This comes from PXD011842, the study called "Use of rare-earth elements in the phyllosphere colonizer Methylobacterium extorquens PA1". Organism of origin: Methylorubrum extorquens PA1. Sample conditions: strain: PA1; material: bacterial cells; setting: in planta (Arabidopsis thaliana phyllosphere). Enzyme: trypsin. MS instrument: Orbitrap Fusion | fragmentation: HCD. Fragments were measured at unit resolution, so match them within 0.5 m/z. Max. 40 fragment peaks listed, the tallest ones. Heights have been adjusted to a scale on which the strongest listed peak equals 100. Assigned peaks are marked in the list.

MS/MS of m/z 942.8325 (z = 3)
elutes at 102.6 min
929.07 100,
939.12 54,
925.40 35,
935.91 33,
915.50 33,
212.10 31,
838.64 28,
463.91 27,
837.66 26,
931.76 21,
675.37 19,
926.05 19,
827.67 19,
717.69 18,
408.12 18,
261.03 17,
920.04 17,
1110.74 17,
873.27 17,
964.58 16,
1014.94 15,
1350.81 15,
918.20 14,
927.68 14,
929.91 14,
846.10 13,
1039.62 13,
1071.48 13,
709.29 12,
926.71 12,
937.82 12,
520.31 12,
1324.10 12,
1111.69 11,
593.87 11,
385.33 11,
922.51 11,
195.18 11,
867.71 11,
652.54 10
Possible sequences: unassigned
Measured neutral mass: 2825.476 Da